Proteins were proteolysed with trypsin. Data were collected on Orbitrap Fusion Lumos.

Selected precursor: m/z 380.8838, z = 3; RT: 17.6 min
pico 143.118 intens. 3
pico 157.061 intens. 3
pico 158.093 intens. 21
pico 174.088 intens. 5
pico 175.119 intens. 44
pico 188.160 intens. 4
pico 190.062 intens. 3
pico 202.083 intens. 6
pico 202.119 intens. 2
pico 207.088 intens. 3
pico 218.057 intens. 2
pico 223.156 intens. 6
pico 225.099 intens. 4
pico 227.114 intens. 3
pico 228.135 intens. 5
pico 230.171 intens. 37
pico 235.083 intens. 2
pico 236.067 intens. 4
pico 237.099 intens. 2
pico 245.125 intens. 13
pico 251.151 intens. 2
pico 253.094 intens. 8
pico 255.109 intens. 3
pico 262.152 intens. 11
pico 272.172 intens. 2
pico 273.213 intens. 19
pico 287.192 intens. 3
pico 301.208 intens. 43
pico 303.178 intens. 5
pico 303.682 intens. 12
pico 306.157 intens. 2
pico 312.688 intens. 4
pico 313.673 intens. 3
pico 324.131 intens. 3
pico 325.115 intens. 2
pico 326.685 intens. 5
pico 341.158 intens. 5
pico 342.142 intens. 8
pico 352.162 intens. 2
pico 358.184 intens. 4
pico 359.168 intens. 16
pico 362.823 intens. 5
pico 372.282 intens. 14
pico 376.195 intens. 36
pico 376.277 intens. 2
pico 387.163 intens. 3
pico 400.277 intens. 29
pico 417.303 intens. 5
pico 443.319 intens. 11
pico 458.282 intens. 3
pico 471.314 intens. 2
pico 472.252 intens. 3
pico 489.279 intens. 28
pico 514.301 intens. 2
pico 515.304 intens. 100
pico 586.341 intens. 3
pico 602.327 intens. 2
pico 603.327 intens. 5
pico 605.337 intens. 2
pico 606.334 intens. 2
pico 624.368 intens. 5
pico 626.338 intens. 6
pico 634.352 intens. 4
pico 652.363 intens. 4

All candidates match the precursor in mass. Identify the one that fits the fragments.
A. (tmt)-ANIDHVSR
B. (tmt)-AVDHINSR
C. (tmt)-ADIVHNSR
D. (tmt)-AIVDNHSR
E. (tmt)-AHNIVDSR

Answer: B

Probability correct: 99%
Annotated peaks: 515.304 (b3) | 175.119 (y1) | 301.208 (b1) | 230.171 (cleaved tag) | 376.195 (y3) | 400.277 (b2) | 489.279 (y4) | 158.093 (y1-NH3) | 273.213 (a1) | 359.168 (y3-NH3) | 372.282 (a2) | 245.125 (y2-NH3) | 262.152 (y2) | 253.094 (internal-DH) | 223.156 (internal-HI-CO) | 202.083 (internal-NS) | 626.338 (y5) | 174.088 (internal-NS-CO) | 326.685 (b4++) | 624.368 (a4) | 228.135 (internal-IN) | 225.099 (internal-DH-CO) | 358.184 (y3-H2O) | 652.363 (b4) | 634.352 (b4-H2O) | 313.673 (y5++) | 472.252 (y4-NH3) | 251.151 (internal-HI) | 352.162 (internal-VDH)